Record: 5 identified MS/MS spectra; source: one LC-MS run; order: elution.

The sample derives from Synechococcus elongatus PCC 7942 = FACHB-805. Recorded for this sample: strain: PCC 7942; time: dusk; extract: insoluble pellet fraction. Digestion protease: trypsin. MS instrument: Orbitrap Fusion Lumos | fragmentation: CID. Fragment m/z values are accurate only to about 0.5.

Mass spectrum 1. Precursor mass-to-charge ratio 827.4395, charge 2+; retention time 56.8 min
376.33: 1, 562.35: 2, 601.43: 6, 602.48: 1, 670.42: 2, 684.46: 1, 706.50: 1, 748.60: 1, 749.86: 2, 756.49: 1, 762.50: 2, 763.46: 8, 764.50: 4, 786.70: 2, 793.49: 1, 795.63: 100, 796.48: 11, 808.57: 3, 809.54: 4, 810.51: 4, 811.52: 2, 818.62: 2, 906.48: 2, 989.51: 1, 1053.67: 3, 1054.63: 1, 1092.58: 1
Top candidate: (tmt)-C(cam)ATGSSIM(ox)PQK(tmt) (confidence 0.90)
Mods: a TMT 6/10/11-plex tag on the N-terminus, carbamidomethylation on C1, oxidation on M8 and a TMT 6/10/11-plex tag on K11 | Precursor error: +0.8 ppm | Backbone bonds with an ion: 1 of 10 | Source protein: Argininosuccinate lyase (argH, Q8GIS1)
Marked peaks: b8 1053.67, prec-H2O(2+) 818.62, b8 iso1 1054.63

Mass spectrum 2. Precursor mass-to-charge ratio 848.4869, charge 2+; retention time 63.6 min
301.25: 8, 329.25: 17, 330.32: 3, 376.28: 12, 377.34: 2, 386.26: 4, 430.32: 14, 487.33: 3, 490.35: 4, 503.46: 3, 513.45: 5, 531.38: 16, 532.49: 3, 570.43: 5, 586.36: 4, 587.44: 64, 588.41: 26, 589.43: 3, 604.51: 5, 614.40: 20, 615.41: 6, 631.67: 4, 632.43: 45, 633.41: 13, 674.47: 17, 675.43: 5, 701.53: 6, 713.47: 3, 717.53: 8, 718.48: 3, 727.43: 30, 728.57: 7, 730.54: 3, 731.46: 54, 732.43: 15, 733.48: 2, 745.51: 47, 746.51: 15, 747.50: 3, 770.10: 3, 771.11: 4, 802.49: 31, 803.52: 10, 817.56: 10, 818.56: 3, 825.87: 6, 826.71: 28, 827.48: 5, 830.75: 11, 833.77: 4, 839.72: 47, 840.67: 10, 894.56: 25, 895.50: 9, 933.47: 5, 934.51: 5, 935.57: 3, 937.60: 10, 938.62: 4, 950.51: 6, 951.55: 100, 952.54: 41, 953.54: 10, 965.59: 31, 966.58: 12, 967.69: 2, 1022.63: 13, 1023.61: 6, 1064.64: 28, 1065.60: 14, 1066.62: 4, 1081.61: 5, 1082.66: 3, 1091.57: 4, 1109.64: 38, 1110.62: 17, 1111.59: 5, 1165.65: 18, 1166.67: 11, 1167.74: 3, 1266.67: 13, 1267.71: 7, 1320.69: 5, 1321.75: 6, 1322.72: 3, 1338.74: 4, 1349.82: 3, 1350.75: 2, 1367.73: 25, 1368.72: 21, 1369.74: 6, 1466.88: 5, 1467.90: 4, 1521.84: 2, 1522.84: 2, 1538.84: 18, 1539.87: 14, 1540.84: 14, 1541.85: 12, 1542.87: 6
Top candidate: (tmt)-VTTTIGYGSPNK(tmt) (confidence 0.99)
Mods: a TMT 6/10/11-plex tag on the N-terminus and a TMT 6/10/11-plex tag on K12 | Precursor error: -1.0 ppm | Backbone bonds with an ion: 11 of 11 | Source protein: Transketolase (Synpcc7942_0538, Q31QU9)
Marked peaks: y7 951.55, y3 587.44, y5 731.46, prec-H2O(2+) 839.72, b5 745.51, b4 632.43, y7 iso1 952.54, b9 1109.64, b6 802.49, b7 965.59, b5-H2O 727.43, y8 1064.64, y3 iso1 588.41, y6 894.56, y11 1367.73, y11 iso1 1368.72, b4-H2O 614.40, y9 1165.65, y4 674.47, b1 329.25, b9 iso1 1110.62, b3 531.38, y5 iso1 732.43, b5 iso1 746.51, y8 iso1 1065.60, b2 430.32, b8 1022.63, y10 1266.67, b4 iso1 633.41, b7 iso1 966.58, y1 376.28, y9 iso1 1166.67, b6 iso1 803.52, a7 937.60, y6 iso1 895.50, a1 301.25, a5 717.53, y10 iso1 1267.71, b5-H2O iso1 728.57, b8 iso1 1023.61, a9 1081.61, b3-H2O 513.45, y4 iso1 675.43, b11 1320.69, a4 604.51, y3-NH3 570.43, y7-H2O 933.47, b9-H2O 1091.57, y2 490.35, y5-H2O 713.47, a3 503.46, b3 iso1 532.49, y11-H2O 1349.82, y1 iso1 377.34

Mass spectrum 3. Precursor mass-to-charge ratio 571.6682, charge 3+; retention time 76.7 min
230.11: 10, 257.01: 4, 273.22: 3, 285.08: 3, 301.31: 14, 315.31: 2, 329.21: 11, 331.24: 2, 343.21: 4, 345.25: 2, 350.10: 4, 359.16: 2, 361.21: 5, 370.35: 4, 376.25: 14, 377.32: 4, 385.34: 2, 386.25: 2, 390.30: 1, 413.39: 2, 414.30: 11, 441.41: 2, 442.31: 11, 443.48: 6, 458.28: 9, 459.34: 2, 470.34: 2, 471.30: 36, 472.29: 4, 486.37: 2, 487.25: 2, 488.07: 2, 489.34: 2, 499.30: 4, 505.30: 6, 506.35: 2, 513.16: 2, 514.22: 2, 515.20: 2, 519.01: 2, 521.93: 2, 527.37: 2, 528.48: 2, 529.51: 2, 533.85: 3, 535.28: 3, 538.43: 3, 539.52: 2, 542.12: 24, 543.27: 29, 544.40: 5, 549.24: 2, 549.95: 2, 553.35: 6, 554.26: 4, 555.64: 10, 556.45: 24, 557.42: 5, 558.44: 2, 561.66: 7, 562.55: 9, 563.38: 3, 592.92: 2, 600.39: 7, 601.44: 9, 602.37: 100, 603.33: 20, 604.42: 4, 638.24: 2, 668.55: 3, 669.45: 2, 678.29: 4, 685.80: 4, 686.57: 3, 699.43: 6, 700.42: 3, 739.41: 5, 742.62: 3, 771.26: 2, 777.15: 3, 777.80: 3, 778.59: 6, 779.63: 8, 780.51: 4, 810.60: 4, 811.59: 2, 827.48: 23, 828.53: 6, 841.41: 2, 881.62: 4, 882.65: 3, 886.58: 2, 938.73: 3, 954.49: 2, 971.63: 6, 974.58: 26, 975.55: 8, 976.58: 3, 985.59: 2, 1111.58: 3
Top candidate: (tmt)-LWAVQFHPEK(tmt) (confidence 0.99)
Mods: a TMT 6/10/11-plex tag on the N-terminus and a TMT 6/10/11-plex tag on K10 | Precursor error: +0.7 ppm | Backbone bonds with an ion: 8 of 9 | Source protein: Imidazole glycerol phosphate synthase subunit HisH (hisH, Q31N58)
Marked peaks: y3 602.37, b6 974.58, b7(2+) 556.45, b5 827.48, y3 iso1 603.33, y1 376.25, b5(2+) 414.30, b6 iso1 975.55, b3 600.39, y2 505.30, b4 699.43, b5 iso1 828.53, y4 739.41, b1 343.21, y1 iso1 377.32, b7 1111.58, b4 iso1 700.42, y5 886.58, a1 315.31, y2 iso1 506.35

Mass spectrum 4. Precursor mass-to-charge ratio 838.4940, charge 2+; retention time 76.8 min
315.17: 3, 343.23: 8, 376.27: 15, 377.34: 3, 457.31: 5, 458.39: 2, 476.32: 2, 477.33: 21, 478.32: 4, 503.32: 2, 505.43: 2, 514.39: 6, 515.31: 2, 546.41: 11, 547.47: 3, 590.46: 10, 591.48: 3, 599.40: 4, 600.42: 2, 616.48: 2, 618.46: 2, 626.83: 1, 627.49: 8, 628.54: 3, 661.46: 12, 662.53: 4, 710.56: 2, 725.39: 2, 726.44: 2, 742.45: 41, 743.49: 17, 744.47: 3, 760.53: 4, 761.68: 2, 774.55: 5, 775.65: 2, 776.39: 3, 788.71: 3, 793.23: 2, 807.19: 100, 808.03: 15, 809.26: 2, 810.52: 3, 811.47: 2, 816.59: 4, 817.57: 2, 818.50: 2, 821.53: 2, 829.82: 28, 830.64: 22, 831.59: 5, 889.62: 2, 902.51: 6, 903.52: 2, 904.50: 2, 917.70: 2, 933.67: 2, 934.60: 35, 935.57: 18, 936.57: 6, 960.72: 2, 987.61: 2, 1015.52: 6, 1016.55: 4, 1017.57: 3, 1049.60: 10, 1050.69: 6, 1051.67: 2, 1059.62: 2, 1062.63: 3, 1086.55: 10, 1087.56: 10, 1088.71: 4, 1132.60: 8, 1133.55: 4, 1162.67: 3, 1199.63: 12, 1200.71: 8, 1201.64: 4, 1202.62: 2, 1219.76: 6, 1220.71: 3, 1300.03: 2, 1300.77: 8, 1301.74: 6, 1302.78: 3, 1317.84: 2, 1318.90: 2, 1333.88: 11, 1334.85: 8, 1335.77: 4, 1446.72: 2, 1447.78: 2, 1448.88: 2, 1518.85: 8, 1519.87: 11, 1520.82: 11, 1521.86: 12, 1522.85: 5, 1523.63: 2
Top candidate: (tmt)-INGIDC(cam)LAITK(tmt) (confidence 0.99)
Mods: a TMT 6/10/11-plex tag on the N-terminus, carbamidomethylation on C6 and a TMT 6/10/11-plex tag on K11 | Precursor error: -0.6 ppm | Backbone bonds with an ion: 10 of 10
Marked peaks: b5 742.45, y6 934.60, prec-H2O(2+) 829.82, y2 477.33, y6 iso1 935.57, b5 iso1 743.49, y1 376.27, y4 661.46, b9 1199.63, y10 1333.88, y7 1049.60, b8 1086.55, y3 590.46, b9 iso1 1200.71, b4 627.49, b10 1300.77, b1 343.23, y10 iso1 1334.85, b6 902.51, y9 1219.76, b7 1015.52, b3 514.39, y7 iso1 1050.69, b10 iso1 1301.74, y5 774.55, b2 457.31, a4 599.40, y4 iso1 662.53, b7 iso1 1016.55, y2 iso1 478.32, y1 iso1 377.34, y3 iso1 591.48, b4 iso1 628.54, y9 iso1 1220.71, a1 315.17, y8 1162.67, b5-NH3 725.39, b6 iso1 903.52, b3 iso1 515.31, y5 iso1 775.65, b2 iso1 458.39

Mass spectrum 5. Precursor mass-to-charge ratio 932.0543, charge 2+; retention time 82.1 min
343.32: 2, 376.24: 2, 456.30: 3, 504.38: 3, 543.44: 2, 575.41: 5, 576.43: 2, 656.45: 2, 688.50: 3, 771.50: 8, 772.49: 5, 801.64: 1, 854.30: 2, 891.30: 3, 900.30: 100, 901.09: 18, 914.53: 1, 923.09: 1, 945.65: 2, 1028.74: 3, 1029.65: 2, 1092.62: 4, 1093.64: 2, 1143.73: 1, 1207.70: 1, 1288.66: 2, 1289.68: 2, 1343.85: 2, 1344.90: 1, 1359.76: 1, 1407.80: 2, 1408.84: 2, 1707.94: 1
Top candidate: (tmt)-LISLDM(ox)GSLIAGAK(tmt) (confidence 0.99)
Mods: a TMT 6/10/11-plex tag on the N-terminus, oxidation on M6 and a TMT 6/10/11-plex tag on K14 | Precursor error: -0.7 ppm | Backbone bonds with an ion: 9 of 13 | Source protein: Chaperone protein ClpB 2 (clpB2, O34209)
Marked peaks: b5 771.50, y4 575.41, b5 iso1 772.49, y9 1092.62, y3 504.38, y5 688.50, b2 456.30, y12 1407.80, y9 iso1 1093.64, b4 656.45, b3 543.44, b1 343.32, y12 iso1 1408.84, y4 iso1 576.43, b11 1359.76, y6 801.64